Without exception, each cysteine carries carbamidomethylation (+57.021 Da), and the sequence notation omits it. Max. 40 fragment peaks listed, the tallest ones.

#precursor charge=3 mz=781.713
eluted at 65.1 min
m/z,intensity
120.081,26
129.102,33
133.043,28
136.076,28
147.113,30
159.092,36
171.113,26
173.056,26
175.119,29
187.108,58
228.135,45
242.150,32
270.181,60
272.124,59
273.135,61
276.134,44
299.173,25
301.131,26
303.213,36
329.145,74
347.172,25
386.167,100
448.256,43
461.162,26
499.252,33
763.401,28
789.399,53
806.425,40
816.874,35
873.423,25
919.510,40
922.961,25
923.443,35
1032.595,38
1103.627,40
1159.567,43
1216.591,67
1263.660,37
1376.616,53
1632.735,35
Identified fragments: b4 (386.167), b3 (329.145), y10 (1216.591), int. GIV (270.181), b2 (272.124), y11 (1376.616), y6 (789.399), int. LGG (228.135), y9 (1159.567), Imm-W (159.092), y2 (303.213), y14 (1632.735), y14++ (816.874), y1-H2O (129.102), b5 (499.252), y1 (147.113), Imm-C(cam) (133.043), int. LG (171.113), y15++ (873.423), int. LAN (299.173)
Candidate: (+43.01)-DLGGIVLANACGPCIGQWDRK
Probability correct: 0.99
Modifications: carbamylation on the N-terminus
Formula: C99H159N31O31S2
Calculated monoisotopic mass: 2342.1260 Da
Cleavages seen: 12 of 20
Neutral mass: 2342.117 Da

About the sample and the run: The biological material was derived from Homo sapiens. Enzyme: trypsin. Fragmentation = HCD.